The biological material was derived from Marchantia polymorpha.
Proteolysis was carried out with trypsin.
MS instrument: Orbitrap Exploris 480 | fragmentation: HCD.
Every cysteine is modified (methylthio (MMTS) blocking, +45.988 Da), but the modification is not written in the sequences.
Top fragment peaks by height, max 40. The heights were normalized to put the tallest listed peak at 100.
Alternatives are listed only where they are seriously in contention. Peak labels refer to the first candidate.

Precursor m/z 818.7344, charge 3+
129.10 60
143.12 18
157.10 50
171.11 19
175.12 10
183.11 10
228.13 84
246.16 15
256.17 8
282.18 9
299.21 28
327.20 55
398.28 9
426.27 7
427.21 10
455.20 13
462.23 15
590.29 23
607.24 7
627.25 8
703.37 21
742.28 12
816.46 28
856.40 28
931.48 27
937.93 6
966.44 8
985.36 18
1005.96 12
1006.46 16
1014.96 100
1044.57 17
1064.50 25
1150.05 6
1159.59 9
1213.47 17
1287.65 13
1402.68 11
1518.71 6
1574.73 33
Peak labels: 129.10 is a2, 143.12 is internal-VA-CO, 157.10 is b2, 171.11 is internal-VA, 175.12 is y1, 228.13 is b3, 246.16 is y2, 299.21 is a4, 327.20 is b4, 398.28 is a5, 426.27 is b5, 455.20 is internal-PGYH, 462.23 is y4, 590.29 is y5, 627.25 is internal-PGYHGD, 703.37 is y6, 816.46 is y7, 856.40 is y15^2+, 931.48 is y8, 937.93 is y16^2+, 966.44 is y17^2+, 1005.96 is y18-H2O^2+, 1006.46 is y18-NH3^2+, 1014.96 is y18^2+, 1044.57 is y9, 1064.50 is y19^2+, 1159.59 is y10, 1287.65 is y11, 1402.68 is y12, 1574.73 is y14
Interpretation: GVAVVPGYHGDDQDIDLLQSEAR
Reliability: near certain, 99%
PTMs: none
Theoretical neutral mass: 2453.1823 Da
Bonds covered: 19 of 22
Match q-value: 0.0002
Organism: Marchantia polymorpha
Cleavage: one end was not made by the enzyme
Order taken from the database: G1-V2, G10-D11, S20-E21